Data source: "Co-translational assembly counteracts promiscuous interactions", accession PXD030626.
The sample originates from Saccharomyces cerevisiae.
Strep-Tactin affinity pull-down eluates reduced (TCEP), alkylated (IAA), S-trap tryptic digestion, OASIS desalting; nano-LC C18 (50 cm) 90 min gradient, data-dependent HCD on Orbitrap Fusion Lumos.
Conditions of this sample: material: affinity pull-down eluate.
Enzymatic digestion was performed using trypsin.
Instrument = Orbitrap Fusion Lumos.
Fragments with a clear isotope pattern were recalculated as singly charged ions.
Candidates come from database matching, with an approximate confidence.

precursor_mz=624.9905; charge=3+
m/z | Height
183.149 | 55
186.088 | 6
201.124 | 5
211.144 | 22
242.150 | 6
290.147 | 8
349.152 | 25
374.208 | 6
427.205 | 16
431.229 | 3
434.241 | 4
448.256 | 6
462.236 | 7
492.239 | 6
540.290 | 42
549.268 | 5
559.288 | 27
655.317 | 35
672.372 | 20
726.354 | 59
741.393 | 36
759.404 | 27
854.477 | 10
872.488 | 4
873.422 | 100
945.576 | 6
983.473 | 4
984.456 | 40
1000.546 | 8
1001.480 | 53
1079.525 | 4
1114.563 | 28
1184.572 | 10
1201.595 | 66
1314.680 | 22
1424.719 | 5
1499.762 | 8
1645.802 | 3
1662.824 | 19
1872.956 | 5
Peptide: PIYGQISLQFADLHDR
Assignment confidence: very high
Modified residues: none; Chemical formula: C85H129N23O25; Precursor error: -1.8 ppm; Intensity explained: 98%; Bonds covered: 13 of 15; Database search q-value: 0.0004; Protein match: Acetyl-CoA carboxylase (ACC1, Q00955); Neutral mass: 1871.950 Da; Peptide ends: one end was not made by the enzyme; Order not shown by the fragments: P1-I2, D15-R16
Identified fragments: y7+ (873.422) | y10+ (1201.595) | y6+ (726.354) | a2+ (183.149) | y8+ (1001.480) | y4+ (540.290) | y8-NH3+ (984.456) | b7-H2O+ (741.393) | y5+ (655.317) | y9+ (1114.563) | b5+ (559.288) | b7+ (759.404) | int(YGQ) (349.152) | b2+ (211.144) | y11+ (1314.680) | b6+ (672.372) | y14+ (1662.824) | y3+ (427.205) | b8-H2O+ (854.477) | y10-NH3+ (1184.572) | y13+ (1499.762) | b9+ (1000.546) | y2+ (290.147) | int(IYGQ) (462.236) | b3+ (374.208) | int(GQ) (186.088) | y8-H2O++ (492.239) | int(QI) (242.150) | int(IS) (201.124) | precursor+ (1872.956) | y12-H2O+ (1424.719) | y9-NH3++ (549.268) | b8+ (872.488) | y8-H2O+ (983.473) | y14-NH3+ (1645.802) | b4+ (431.229)